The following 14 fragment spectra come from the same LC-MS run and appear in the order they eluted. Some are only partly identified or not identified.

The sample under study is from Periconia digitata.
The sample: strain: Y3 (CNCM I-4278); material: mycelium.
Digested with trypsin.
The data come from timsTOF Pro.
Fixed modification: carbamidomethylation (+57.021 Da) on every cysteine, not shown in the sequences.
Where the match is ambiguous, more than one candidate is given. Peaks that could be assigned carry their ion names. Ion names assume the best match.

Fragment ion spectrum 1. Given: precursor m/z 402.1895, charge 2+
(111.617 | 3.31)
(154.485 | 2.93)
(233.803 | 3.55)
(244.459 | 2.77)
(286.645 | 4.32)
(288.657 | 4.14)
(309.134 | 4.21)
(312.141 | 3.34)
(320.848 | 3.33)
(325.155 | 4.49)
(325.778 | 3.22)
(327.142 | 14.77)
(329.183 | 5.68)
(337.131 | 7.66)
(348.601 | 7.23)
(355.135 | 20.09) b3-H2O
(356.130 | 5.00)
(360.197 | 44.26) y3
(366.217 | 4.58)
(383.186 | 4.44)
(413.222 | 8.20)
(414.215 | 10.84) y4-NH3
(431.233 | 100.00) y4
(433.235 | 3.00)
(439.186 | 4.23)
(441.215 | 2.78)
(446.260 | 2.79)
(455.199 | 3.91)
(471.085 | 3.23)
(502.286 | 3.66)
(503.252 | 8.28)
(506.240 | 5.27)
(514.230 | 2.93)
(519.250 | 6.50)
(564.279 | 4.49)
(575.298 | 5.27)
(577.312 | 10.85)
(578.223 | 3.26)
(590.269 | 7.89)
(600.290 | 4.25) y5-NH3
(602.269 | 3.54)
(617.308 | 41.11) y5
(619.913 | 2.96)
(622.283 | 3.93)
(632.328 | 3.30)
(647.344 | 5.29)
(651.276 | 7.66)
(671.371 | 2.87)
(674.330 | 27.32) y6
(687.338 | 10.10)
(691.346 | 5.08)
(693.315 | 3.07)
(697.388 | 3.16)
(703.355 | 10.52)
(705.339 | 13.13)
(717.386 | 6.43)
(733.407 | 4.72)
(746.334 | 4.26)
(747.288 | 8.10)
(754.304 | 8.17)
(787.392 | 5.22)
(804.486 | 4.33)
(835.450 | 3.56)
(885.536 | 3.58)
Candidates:
1. EGWAGQR (secure, 99%)
Mods: none
Monoisotopic mass: 802.3722 Da
Taxon: Periconia digitata
Residues the ladder does not order: G5-R7

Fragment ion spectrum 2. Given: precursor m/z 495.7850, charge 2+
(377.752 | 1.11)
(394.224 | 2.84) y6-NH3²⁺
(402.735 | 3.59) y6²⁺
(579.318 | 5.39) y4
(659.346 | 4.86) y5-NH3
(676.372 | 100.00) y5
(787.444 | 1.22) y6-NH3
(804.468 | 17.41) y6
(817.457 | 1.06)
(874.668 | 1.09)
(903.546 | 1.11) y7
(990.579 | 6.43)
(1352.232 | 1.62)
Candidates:
1. SVKPYLQR (secure, 99%)
Mods: none
Monoisotopic mass: 989.5658 Da
Taxon: Periconia digitata
Residues the ladder does not order: Y5-R8

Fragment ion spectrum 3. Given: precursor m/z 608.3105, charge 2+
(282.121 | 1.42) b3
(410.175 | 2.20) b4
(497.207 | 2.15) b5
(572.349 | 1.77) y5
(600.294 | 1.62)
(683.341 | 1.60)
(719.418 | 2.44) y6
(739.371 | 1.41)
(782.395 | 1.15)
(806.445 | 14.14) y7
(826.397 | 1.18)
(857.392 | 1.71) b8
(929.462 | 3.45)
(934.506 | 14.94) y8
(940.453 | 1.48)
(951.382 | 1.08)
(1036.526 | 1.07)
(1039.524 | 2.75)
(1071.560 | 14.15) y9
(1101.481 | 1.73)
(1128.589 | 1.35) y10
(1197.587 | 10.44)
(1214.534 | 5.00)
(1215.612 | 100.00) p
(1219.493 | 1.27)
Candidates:
1. SGHQSFNVALR (secure, 99%)
Mods: none
Monoisotopic mass: 1214.6156 Da
Taxon: Periconia digitata
Residues the ladder does not order: N7-V8, A9-R11

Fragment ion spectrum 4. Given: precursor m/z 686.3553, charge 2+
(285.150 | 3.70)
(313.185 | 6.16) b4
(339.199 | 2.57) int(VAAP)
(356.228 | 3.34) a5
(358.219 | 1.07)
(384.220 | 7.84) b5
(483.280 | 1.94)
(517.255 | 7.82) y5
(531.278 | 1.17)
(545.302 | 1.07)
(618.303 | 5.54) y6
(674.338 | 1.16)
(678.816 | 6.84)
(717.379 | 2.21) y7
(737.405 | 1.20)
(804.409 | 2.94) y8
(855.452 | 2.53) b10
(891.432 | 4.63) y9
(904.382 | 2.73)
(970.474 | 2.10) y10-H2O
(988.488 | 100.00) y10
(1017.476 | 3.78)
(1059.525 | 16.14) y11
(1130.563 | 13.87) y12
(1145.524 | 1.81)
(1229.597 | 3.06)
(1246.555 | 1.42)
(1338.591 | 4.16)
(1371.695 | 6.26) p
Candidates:
1. AAVAAPSSVTPSADK (secure, 99%)
Mods: none
Monoisotopic mass: 1370.7042 Da
Taxon: Periconia digitata
Residues the ladder does not order: A1-V3, P11-K15

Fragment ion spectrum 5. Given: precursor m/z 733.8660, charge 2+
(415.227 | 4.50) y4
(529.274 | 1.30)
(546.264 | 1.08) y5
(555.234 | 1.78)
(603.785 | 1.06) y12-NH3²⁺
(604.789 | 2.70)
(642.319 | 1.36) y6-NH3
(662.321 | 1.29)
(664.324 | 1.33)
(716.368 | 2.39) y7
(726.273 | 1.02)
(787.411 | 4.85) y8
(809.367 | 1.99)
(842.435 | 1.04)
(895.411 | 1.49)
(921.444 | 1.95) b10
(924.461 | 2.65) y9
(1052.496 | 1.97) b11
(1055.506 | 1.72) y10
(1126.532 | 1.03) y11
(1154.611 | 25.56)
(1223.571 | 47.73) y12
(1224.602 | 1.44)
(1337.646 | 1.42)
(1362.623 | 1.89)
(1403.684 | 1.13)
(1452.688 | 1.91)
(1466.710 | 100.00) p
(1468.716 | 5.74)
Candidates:
1. SGVPAMHAGLMPNGK (probable, 90%)
Mods: none
Monoisotopic mass: 1465.7170 Da
Taxon: Periconia digitata
Residues the ladder does not order: S1-V3, G9-L10, P12-K15

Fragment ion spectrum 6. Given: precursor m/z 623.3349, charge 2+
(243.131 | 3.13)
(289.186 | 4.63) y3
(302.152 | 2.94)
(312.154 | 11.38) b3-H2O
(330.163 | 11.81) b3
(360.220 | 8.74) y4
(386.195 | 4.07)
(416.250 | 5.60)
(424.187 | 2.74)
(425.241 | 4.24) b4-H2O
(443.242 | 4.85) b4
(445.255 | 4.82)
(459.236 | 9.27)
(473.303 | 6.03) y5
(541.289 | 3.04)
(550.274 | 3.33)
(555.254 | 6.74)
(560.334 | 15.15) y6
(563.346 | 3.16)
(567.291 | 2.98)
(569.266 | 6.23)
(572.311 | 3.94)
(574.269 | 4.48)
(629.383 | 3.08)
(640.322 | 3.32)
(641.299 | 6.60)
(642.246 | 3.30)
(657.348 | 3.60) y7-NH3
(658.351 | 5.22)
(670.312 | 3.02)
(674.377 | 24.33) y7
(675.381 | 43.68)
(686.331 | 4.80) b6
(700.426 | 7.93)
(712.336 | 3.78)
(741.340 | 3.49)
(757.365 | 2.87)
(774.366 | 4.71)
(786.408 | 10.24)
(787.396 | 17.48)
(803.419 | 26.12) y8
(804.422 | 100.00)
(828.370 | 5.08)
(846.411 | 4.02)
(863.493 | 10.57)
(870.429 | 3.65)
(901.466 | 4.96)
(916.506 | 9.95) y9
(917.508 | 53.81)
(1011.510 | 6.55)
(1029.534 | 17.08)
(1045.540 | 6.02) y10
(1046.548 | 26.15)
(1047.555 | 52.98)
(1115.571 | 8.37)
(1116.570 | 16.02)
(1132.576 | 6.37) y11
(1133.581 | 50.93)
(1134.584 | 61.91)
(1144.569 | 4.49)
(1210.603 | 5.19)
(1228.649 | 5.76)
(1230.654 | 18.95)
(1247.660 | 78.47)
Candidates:
1. ISELENSLAAAK (secure, 99%)
Mods: none
Monoisotopic mass: 1244.6612 Da
Taxon: Periconia digitata
Residues the ladder does not order: A10-K12

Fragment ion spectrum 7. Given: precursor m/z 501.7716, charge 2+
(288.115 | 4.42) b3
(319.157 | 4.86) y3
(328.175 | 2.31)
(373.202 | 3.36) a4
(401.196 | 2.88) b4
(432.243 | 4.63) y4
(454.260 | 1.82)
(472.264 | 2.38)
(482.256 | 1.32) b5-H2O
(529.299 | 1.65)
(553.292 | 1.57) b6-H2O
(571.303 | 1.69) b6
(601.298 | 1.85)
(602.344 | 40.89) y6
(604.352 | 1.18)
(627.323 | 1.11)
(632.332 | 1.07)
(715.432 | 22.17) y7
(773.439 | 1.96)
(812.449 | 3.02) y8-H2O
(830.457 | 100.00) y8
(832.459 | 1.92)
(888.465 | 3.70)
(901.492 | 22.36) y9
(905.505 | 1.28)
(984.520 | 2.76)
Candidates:
1. TADLVALDGK (secure, 99%)
Mods: none
Monoisotopic mass: 1001.5393 Da
Taxon: Periconia digitata
Residues the ladder does not order: V5-A6, D8-K10

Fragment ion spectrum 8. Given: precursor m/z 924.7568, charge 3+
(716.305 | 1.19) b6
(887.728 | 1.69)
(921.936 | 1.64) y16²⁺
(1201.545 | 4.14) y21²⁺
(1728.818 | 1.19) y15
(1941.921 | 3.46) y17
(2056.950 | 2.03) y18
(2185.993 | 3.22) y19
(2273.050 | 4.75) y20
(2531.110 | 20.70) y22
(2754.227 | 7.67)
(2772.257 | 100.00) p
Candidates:
1. LQEESEDVNEDIQEEDEQVAAKPK (probable, 90%)
Mods: none
Monoisotopic mass: 2771.2621 Da
Taxon: Periconia digitata
Residues the ladder does not order: L1-Q2, E10-K24

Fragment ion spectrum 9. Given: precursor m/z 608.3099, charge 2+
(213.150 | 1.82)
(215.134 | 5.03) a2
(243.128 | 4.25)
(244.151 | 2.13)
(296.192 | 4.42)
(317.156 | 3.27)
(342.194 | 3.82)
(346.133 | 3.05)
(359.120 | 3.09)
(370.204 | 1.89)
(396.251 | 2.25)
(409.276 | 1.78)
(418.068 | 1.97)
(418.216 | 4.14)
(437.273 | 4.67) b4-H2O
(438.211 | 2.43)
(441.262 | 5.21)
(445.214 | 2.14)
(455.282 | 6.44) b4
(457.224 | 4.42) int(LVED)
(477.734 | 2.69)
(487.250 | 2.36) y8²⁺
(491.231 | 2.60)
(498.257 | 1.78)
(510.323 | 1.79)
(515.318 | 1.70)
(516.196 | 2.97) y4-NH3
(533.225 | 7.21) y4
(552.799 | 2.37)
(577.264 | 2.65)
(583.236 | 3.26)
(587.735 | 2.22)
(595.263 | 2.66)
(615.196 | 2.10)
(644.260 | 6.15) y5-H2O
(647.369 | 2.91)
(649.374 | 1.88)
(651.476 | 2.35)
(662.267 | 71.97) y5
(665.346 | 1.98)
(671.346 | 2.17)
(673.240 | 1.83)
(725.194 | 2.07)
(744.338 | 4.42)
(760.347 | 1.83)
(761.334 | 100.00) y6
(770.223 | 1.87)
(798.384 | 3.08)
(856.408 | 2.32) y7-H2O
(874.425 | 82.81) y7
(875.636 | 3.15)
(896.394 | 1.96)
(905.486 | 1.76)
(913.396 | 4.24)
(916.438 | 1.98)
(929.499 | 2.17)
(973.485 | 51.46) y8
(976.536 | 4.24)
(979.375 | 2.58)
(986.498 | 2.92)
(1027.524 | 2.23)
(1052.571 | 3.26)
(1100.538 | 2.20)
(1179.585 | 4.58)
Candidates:
1. ELVLVEDNER (secure, 99%)
Mods: none
Monoisotopic mass: 1214.6143 Da
Taxon: Periconia digitata
Residues the ladder does not order: E1-L2, D7-R10

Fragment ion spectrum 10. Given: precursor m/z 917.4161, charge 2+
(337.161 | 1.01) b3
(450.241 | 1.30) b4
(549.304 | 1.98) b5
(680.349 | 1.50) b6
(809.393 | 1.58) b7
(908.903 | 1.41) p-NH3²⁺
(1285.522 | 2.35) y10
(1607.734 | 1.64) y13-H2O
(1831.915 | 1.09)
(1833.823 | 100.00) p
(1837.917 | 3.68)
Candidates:
1. AHQLVMEGYNWSQDR (probable, 90%)
Mods: none
Monoisotopic mass: 1832.8264 Da
Taxon: Periconia digitata
Residues the ladder does not order: A1-Q3, G8-R15

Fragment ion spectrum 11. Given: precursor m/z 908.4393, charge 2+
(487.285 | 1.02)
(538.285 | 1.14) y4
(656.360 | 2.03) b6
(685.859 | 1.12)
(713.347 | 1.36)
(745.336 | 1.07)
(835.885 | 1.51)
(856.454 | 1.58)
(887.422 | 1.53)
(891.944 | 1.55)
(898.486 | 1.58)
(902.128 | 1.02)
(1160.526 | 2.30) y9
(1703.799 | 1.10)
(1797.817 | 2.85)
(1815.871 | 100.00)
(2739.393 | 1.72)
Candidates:
1. LKVDEAMNVYDEYVK (uncertain, 60%)

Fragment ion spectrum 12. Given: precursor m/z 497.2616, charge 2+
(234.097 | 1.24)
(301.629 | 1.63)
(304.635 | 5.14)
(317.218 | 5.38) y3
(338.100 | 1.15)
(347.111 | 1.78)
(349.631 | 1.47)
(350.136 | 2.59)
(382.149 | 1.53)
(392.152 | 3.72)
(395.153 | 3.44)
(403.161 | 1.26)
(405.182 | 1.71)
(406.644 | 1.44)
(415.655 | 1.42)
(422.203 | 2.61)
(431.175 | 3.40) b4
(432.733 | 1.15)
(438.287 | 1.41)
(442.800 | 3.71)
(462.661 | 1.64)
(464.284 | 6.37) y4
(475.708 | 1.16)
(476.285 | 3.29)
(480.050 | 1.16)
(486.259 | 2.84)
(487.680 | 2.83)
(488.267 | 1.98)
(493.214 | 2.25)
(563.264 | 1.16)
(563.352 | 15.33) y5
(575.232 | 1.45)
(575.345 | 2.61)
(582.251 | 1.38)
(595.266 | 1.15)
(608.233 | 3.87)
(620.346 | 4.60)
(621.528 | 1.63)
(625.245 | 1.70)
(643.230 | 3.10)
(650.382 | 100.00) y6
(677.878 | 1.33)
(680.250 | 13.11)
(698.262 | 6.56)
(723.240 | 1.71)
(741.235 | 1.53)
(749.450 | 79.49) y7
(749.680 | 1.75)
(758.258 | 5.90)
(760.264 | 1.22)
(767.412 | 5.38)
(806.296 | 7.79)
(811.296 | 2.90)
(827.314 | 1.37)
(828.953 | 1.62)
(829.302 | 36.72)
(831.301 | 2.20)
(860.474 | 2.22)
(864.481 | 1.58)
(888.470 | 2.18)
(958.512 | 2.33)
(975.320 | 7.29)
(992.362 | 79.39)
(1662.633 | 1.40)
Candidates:
1. DEVSVFGLK (secure, 99%)
Mods: none
Monoisotopic mass: 992.5179 Da
Taxon: Periconia digitata
Residues the ladder does not order: D1-E2, G7-K9

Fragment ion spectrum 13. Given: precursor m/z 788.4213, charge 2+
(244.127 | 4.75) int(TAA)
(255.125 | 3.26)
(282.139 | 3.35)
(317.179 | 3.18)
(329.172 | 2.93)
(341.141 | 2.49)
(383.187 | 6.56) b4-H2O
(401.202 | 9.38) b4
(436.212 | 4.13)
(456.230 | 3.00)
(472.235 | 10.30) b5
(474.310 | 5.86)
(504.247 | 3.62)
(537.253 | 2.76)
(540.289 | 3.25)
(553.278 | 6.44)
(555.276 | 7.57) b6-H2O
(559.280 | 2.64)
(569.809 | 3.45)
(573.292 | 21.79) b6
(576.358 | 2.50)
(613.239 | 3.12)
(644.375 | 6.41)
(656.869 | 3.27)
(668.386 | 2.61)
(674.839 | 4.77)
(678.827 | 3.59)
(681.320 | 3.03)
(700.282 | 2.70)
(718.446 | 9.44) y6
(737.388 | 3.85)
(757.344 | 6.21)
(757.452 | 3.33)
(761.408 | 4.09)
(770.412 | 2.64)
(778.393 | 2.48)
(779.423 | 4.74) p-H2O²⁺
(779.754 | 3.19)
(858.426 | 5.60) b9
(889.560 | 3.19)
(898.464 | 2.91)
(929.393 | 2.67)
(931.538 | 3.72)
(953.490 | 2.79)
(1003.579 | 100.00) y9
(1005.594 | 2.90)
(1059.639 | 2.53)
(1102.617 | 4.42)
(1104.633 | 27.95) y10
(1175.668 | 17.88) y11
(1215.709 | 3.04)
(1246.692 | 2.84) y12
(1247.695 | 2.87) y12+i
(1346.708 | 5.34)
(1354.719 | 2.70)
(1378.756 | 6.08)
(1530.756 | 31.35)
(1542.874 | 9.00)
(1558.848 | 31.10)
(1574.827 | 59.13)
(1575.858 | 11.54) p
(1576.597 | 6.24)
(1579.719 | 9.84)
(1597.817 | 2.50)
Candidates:
1. LDTAATPSTPFTLLK (probable, 90%)
Mods: none
Monoisotopic mass: 1574.8556 Da
Taxon: Periconia digitata
Residues the ladder does not order: L1-T3, P7-T9, P10-K15

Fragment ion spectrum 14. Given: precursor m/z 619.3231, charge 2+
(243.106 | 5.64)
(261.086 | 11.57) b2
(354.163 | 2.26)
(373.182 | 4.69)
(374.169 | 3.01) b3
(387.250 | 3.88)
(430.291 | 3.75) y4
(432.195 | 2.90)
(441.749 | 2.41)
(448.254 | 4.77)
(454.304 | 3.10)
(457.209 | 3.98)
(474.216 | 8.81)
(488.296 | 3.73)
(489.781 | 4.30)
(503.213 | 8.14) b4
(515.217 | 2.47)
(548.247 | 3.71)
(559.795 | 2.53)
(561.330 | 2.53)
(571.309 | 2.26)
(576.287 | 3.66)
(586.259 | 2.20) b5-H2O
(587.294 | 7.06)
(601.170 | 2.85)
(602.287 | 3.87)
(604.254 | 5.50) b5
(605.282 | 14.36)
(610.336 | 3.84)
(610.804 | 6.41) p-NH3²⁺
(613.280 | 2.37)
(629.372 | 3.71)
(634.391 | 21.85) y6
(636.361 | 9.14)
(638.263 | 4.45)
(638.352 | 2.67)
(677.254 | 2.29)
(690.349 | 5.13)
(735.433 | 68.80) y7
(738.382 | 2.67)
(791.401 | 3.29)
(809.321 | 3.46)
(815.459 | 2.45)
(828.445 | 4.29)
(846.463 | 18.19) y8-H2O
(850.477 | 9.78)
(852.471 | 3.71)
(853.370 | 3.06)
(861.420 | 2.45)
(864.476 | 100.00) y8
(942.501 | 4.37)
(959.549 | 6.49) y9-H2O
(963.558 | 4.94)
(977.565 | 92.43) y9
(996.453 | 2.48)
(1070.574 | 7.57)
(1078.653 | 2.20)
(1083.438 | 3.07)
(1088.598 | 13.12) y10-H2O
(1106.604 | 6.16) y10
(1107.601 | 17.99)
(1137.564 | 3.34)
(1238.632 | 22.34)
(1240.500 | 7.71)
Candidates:
1. MEIETGFGLLK (secure, 99%)
Mods: none
Monoisotopic mass: 1236.6424 Da
Taxon: Periconia digitata
Residues the ladder does not order: G6-F7, G8-K11